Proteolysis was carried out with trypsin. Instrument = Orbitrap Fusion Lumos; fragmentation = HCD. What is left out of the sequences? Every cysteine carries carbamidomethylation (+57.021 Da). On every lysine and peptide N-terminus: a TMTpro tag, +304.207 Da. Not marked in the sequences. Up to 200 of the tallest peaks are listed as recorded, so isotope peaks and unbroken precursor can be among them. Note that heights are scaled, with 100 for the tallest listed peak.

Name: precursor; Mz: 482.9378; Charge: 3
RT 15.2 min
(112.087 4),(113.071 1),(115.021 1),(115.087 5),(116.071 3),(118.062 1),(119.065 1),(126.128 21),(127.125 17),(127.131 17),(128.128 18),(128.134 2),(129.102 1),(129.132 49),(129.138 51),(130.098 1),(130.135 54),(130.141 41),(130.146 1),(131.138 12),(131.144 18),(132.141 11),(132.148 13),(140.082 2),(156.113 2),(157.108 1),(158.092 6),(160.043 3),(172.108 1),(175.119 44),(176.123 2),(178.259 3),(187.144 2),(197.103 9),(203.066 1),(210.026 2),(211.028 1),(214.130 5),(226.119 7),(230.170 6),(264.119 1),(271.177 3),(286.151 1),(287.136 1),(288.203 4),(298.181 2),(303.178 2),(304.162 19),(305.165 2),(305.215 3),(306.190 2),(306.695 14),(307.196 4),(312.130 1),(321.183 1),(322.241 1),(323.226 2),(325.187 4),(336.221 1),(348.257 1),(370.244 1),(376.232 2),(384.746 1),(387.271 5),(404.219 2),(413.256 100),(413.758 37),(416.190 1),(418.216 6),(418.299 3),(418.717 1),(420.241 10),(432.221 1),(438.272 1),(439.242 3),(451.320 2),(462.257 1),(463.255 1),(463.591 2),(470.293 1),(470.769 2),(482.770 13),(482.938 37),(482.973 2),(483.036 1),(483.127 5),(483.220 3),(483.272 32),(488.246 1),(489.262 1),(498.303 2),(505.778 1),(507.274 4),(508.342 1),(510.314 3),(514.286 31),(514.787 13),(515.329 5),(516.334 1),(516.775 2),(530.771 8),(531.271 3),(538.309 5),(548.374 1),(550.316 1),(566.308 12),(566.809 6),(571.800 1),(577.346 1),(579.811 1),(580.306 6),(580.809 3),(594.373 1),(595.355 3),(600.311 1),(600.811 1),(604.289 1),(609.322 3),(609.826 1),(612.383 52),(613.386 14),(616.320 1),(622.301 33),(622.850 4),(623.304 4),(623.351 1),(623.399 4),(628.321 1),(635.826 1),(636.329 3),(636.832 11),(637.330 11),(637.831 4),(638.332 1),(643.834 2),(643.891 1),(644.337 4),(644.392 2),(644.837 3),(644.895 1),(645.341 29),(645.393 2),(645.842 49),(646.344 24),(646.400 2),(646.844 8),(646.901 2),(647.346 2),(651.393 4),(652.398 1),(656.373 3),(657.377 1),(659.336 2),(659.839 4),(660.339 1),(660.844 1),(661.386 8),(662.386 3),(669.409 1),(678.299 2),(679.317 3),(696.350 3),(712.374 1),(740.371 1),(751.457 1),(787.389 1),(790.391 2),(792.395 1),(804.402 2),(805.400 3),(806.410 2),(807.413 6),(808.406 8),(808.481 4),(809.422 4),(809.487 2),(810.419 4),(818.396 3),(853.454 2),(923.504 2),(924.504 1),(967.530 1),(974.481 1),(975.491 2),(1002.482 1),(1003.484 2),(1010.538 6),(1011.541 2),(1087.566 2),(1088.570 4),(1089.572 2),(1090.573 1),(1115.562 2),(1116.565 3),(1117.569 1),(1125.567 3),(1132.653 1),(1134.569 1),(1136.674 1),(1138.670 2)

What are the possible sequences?
DSDGRPQVIR
Probability: 99%

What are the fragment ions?
175.12,y1
288.20,y2
387.27,y3
515.33,y4
612.38,y5
306.70,y5 2+
384.75,y6 2+
413.26,y7 2+
470.77,y8 2+
514.29,y9 2+
420.24,b1
507.27,b2
622.30,b3
679.32,b4
418.22,b5 2+
530.77,b7 2+
580.31,b8 2+
157.11,y1-H2O
158.09,y1-NH3
271.18,y2-NH3
370.24,y3-NH3
498.30,y4-NH3
595.36,y5-NH3
298.18,y5-NH3 2+
751.46,y6-NH3
376.23,y6-NH3 2+
808.48,y7-NH3
923.50,y8-NH3
462.26,y8-NH3 2+
1010.54,y9-NH3
505.78,y9-NH3 2+
489.26,b2-H2O
604.29,b3-H2O
818.40,b5-NH3
482.94,precursor 3+
203.07,int SD
214.13,int GR
226.12,int PQ
325.19,int PQV
416.19,int SDGR
438.27,int PQVI
439.24,int GRPQ
112.09,imm(R-NH3)
305.22,whole tag
126.13,reporter ion
127.13,reporter ion
127.13,reporter ion
128.13,reporter ion
128.13,reporter ion
129.13,reporter ion
129.14,reporter ion
130.14,reporter ion
130.14,reporter ion
130.15,reporter ion
131.14,reporter ion
131.14,reporter ion
132.14,reporter ion
132.15,reporter ion
176.12,y1 iso1
307.20,y5 2+ iso1
413.76,y7 2+ iso1
418.72,b5 2+ iso1
514.79,y9 2+ iso1
516.33,y4 iso1
531.27,b7 2+ iso1
580.81,b8 2+ iso1
613.39,y5 iso1
623.30,b3 iso1
809.49,y7-NH3 iso1
924.50,y8-NH3 iso1
1011.54,y9-NH3 iso1

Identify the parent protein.
Tenascin XB (Tnxb, A0A5F8MPH8), residues 2666 to 2675; the same sequence is also encoded elsewhere (other genes: 1).